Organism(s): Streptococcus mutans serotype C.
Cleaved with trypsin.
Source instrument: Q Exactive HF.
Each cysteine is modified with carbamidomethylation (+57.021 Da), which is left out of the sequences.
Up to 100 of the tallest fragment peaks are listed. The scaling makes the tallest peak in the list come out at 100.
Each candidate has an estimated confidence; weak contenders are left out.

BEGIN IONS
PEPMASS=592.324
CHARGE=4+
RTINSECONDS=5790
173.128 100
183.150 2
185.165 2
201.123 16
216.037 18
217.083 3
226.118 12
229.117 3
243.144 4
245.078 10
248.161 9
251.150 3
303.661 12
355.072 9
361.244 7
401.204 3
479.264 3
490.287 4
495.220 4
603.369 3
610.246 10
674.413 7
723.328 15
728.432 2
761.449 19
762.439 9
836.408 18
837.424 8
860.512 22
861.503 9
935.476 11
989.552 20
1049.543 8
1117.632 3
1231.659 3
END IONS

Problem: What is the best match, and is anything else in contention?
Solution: SIDELHDLLVNKEVSALELTK
Estimated confidence: 99%
Next best: none

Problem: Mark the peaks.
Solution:
248.161 → y2
361.244 → y3
490.287 → y4
603.369 → y5
674.413 → y6
761.449 → y7
860.512 → y8
989.552 → y9
1117.632 → y10
201.123 → b2
173.128 → a2
217.083 → int. DE-28
229.117 → int. ID
243.144 → int. NK
245.078 → int. DE
251.150 → int. LH
401.204 → int. SALE
479.264 → int. LHDL
495.220 → int. DELH

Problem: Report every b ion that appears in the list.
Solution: b2.

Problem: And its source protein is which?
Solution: Glutamyl-tRNA(Gln) amidotransferase subunit A (gatA, Q8DSG5), residues 7 to 27.